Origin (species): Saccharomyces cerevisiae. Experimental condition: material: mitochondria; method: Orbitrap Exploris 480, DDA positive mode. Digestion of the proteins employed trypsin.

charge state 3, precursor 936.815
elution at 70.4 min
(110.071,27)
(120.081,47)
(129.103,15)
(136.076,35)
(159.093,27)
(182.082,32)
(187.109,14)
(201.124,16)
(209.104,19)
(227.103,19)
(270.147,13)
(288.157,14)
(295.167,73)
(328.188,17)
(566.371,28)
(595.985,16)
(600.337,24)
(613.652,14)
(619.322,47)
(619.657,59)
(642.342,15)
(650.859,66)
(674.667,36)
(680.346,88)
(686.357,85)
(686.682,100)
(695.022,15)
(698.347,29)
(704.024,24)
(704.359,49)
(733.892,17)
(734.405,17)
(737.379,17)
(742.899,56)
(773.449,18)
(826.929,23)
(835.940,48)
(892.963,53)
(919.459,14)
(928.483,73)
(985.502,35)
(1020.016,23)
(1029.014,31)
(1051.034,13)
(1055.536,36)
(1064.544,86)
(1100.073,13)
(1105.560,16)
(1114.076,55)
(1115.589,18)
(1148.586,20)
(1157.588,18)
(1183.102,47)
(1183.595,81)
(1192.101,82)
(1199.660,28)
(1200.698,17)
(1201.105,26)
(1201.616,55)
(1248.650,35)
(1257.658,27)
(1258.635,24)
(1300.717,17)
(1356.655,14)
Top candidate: HATRPPLPTLDTPSWNANSAVSSIIY
Estimated confidence: near certain, 99%
Other contenders: none
Formula: C126H194N34O39 | Share of listed intensity explained: 57% | Backbone bonds with an ion: 16 of 25 | Protein match: Acetolactate synthase small subunit, mitochondrial (ILV6, P25605) | Location: 40-65 | Protein's organism: Saccharomyces cerevisiae | Precursor neutral mass: 2807.423 Da | Order taken from the database: H1-A2, T3-L7, P8-D11, P13-S14
Ions assigned:
182.082  y1
295.167  y2
209.104  b2
773.449  b7
1199.660  b11
600.337  b11^2
1300.717  b12
650.859  b12^2
742.899  b14^2
835.940  b15^2
892.963  b16^2
928.483  b17^2
985.502  b18^2
1029.014  b19^2
1064.544  b20^2
1114.076  b21^2
1157.588  b22^2
1201.105  b23^2
1257.658  b24^2
734.405  y7-18
642.342  b6-18
733.892  b14-18^2
826.929  b15-18^2
1020.016  b19-18^2
1055.536  b20-18^2
1105.560  b21-17^2
1148.586  b22-18^2
1192.101  b23-18^2
1248.650  b24-18^2
187.109  internal VS
201.124  internal SI
270.147  internal SSI-18
288.157  internal SSI
110.071  imm. H
136.076  imm. Y
159.093  imm. W
1201.616  b23^2 M+1